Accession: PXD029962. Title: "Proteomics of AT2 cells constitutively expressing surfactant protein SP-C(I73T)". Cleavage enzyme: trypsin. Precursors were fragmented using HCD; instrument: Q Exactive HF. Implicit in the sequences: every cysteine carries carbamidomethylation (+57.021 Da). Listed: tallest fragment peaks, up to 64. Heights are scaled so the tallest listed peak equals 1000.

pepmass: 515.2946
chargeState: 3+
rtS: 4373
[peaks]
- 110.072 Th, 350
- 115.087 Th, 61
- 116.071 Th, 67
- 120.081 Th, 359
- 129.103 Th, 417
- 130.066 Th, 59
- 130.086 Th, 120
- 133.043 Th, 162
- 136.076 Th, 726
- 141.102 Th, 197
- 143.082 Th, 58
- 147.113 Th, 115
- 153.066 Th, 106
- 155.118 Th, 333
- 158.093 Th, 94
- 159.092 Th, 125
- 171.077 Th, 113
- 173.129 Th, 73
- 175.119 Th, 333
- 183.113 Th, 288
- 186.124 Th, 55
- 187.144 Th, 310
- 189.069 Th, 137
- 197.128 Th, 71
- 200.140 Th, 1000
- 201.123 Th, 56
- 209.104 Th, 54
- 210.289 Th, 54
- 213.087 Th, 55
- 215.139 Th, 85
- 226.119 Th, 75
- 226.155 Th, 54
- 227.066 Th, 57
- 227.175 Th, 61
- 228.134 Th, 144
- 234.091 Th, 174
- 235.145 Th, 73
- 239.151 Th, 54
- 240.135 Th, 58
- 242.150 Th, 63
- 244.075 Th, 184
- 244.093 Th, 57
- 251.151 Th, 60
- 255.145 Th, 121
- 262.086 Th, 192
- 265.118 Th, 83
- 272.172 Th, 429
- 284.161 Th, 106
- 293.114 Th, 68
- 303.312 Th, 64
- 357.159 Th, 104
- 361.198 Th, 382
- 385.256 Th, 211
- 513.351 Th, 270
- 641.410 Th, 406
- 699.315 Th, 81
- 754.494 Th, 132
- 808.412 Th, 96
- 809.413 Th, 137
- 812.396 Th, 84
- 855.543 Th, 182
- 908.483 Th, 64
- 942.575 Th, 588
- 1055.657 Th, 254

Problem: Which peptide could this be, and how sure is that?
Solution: NICTLSTIQKLPR
Probability: 99%
Alternative assignments: none

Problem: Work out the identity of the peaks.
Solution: 200.140 is a2, 942.575 is y8, 272.172 is y2, 641.410 is y5, 175.119 is y1, 513.351 is y4, 1055.657 is y9, 385.256 is y3, 855.543 is y7, 133.043 is imm(C(cam)), 228.134 is b2, 754.494 is y6, 255.145 is y2-NH3, 158.093 is y1-NH3

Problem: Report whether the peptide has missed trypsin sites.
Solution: Yes: after K10 (1 in all).

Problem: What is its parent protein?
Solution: WD repeat domain phosphoinositide-interacting protein 1 (Wipi1, Q8R3E3), residues 316 to 328.

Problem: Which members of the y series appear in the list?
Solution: y1, y2, y3, y4, y5, y6, y7, y8 and y9.